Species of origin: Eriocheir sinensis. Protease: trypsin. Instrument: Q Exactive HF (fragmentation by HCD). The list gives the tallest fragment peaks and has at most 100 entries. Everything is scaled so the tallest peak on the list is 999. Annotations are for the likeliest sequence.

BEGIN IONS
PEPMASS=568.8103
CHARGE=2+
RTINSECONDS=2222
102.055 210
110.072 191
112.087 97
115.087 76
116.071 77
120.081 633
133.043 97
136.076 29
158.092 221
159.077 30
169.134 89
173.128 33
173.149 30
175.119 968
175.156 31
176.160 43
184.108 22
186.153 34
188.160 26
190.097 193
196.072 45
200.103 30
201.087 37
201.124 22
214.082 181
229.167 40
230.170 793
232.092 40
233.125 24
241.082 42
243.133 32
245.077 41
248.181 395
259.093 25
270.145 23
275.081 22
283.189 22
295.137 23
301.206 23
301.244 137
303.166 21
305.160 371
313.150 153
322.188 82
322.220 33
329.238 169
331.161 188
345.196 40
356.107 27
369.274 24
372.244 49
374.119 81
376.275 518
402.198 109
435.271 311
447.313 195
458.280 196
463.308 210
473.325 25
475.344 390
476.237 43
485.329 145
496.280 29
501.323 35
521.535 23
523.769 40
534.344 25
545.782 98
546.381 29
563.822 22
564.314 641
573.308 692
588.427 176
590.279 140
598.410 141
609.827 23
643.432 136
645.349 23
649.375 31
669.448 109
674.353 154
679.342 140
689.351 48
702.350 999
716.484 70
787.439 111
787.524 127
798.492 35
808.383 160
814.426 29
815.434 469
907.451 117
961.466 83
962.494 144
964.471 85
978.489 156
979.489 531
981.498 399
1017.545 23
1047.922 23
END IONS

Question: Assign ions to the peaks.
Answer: y1 +R 175.119; y2 +F 322.188; y3 +I 435.271; y4 +E 564.314; y5 +D 679.342; y6 +E 808.383; b1 +[TMT6plex]-V 329.238; b2 +E 458.280; b3 +D 573.308; b4 +E 702.350; b5 +I 815.434; b6 +F 962.494; y1-NH3 158.092; y2-NH3 305.160; a1 301.244; a4 674.353; a5 787.439; internal-EI 243.133; internal-ED 245.077; internal-EDE-H2O 356.107; internal-EDE 374.119; imm. E 102.055; imm. R-NH3 112.087; imm. F 120.081; cleaved tag 230.170

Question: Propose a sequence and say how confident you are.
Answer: [TMT6plex]-VEDEIFR
Confidence in the match: 95%

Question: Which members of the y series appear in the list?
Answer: y1, y2, y3, y4, y5 and y6.

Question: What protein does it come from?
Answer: 5'-3' exoribonuclease 2 homolog (Xrn2, A0A2I6QAZ6), residues 397 to 403.

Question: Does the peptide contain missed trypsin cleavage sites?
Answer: No.